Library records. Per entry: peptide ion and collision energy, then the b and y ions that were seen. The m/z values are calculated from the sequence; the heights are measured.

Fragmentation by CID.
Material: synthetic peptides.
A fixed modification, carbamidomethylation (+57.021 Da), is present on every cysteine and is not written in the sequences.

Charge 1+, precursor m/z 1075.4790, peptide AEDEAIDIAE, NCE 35
316.11 : 1.0% [b3] | 516.19 : 3.0% [b5] | 560.29 : 2.0% [y5] | 629.28 : 15.0% [b6] | 631.33 : 3.0% [y6]
744.30 : 33.0% [b7] | 857.39 : 100.0% [b8] | 875.40 : 1.0% [y8] | 928.43 : 72.0% [b9]

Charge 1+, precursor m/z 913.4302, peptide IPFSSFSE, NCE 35
358.21 : 18.0% [b3] | 382.16 : 5.0% [y3] | 445.24 : 20.0% [b4] | 469.19 : 4.0% [y4] | 532.28 : 20.0% [b5]
556.22 : 16.0% [y5] | 679.34 : 66.0% [b6] | 703.29 : 13.0% [y6] | 766.38 : 25.0% [b7] | 800.35 : 100.0% [y7]

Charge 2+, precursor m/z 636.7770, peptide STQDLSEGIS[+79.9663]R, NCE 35
189.09 : 1.0% [b2] | 317.15 : 4.0% [b3] | 342.12 : 18.0% [y2] | 432.17 : 16.0% [b4] | 455.20 : 2.0% [y3]
512.22 : 49.0% [y4] | 542.74 : 98.0% [y9^2] | 545.26 : 54.0% [b5] | 593.26 : 9.0% [y10^2] | 728.30 : 100.0% [y6]
761.33 : 15.0% [b7] | 818.35 : 6.0% [b8] | 841.38 : 21.0% [y7] | 931.44 : 19.0% [b9] | 956.41 : 29.0% [y8]
1084.47 : 2.0% [y9] | 1098.44 : 2.0% [b10]

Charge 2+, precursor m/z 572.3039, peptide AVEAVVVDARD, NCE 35
171.11 : 1.0% [b2] | 290.15 : 3.0% [y2] | 300.16 : 3.0% [b3] | 361.18 : 16.0% [y3] | 371.19 : 10.0% [b4]
470.26 : 28.0% [b5] | 476.21 : 20.0% [y4] | 487.25 : 5.0% [y9^2] | 505.79 : 100.0% [b10^2] | 536.79 : 2.0% [y10^2]
668.40 : 16.0% [b7] | 674.35 : 33.0% [y6] | 773.42 : 9.0% [y7] | 783.42 : 8.0% [b8] | 844.45 : 5.0% [y8]
854.46 : 4.0% [b9] | 973.49 : 5.0% [y9] | 1010.56 : 2.0% [b10]

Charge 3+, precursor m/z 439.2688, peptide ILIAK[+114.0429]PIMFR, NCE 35
227.18 : 23.0% [b2] | 322.19 : 4.0% [y2] | 327.22 : 10.0% [b5^2] | 332.19 : 28.0% [y5^2] | 340.26 : 5.0% [b3]
375.75 : 3.0% [b6^2] | 411.30 : 6.0% [b4] | 432.29 : 4.0% [b7^2] | 453.23 : 21.0% [y3] | 488.77 : 23.0% [y7^2]
497.81 : 2.0% [b8^2] | 545.32 : 100.0% [y8^2] | 566.31 : 2.0% [y4] | 601.86 : 16.0% [y9^2] | 653.43 : 10.0% [b5]
663.36 : 19.0% [y5]

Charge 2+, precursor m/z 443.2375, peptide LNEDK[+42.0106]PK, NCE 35
147.11 : 11.0% [y1] | 228.13 : 38.0% [b2] | 244.17 : 35.0% [y2] | 329.67 : 3.0% [y5^2] | 357.18 : 25.0% [b3]
370.18 : 3.0% [b6^2] | 386.70 : 13.0% [y6^2] | 414.27 : 32.0% [y3] | 472.20 : 14.0% [b4] | 529.30 : 35.0% [y4]
642.31 : 17.0% [b5] | 658.34 : 100.0% [y5] | 739.36 : 22.0% [b6] | 772.38 : 21.0% [y6]

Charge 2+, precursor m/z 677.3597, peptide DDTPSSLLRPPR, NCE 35
369.22 : 5.0% [y3] | 511.81 : 5.0% [y9^2] | 562.33 : 100.0% [y10^2] | 619.85 : 34.0% [y11^2] | 985.49 : 4.0% [b9]

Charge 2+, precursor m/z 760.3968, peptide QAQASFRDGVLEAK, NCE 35
218.15 : 12.0% [y2] | 328.16 : 9.0% [b3] | 347.19 : 8.0% [y3] | 395.20 : 5.0% [b7^2] | 399.20 : 5.0% [b4]
444.25 : 2.0% [y8^2] | 452.72 : 9.0% [b8^2] | 460.28 : 25.0% [y4] | 481.23 : 1.0% [b9^2] | 486.23 : 3.0% [b5]
517.79 : 9.0% [y9^2] | 530.76 : 4.0% [b10^2] | 559.34 : 6.0% [y5] | 561.30 : 3.0% [y10^2] | 587.30 : 11.0% [b11^2]
616.37 : 92.0% [y6] | 633.30 : 3.0% [b6] | 651.83 : 17.0% [b12^2] | 660.85 : 55.0% [y12^2] | 687.34 : 33.0% [b13^2]
696.37 : 46.0% [y13^2] | 731.39 : 29.0% [y7] | 789.40 : 9.0% [b7] | 887.49 : 47.0% [y8] | 904.43 : 89.0% [b8]
961.45 : 5.0% [b9] | 1034.56 : 12.0% [y9] | 1060.52 : 41.0% [b10] | 1121.59 : 16.0% [y10] | 1173.60 : 33.0% [b11]
1192.63 : 25.0% [y11] | 1302.64 : 100.0% [b12] | 1320.69 : 8.0% [y12] | 1373.68 : 27.0% [b13] | 1391.73 : 7.0% [y13]